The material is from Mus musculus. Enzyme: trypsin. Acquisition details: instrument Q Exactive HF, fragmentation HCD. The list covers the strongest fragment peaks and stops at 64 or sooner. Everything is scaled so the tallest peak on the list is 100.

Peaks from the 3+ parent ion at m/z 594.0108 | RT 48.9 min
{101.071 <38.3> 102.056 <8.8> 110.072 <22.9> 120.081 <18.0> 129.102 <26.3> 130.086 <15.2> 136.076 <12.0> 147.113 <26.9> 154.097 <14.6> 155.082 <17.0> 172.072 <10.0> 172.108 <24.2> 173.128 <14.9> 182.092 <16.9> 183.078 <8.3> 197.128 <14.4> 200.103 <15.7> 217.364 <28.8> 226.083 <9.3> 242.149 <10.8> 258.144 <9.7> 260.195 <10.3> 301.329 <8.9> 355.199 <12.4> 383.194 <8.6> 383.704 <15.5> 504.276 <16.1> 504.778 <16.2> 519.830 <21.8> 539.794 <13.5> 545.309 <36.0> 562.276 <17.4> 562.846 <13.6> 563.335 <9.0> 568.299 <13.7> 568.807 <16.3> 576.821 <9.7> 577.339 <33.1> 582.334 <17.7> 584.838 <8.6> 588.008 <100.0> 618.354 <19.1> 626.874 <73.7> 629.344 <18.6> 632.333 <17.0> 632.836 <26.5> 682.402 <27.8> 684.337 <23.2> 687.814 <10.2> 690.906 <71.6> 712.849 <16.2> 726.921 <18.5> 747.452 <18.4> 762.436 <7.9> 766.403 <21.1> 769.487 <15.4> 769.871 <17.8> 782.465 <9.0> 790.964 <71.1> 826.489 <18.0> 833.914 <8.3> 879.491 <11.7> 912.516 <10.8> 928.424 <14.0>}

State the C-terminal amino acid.
It is lysine (K).

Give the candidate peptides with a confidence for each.
QASLQVDRLPQQIRK
Match confidence: 99%
Could also be: -

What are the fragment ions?
a1 at 101.071, y1-H2O at 129.102, y1-NH3 at 130.086, y1 at 147.113, a2 at 172.108, b2-H2O at 182.092, b2-NH3 at 183.078, b2 at 200.103, int(LQ) at 242.149, b4-NH3 at 383.194, y8²⁺ at 519.830, y9²⁺ at 577.339, precursor-H2O³⁺ at 588.008, y10²⁺ at 626.874, y11-NH3²⁺ at 682.402, y11²⁺ at 690.906, y12²⁺ at 747.452, y13²⁺ at 790.964, y14²⁺ at 826.489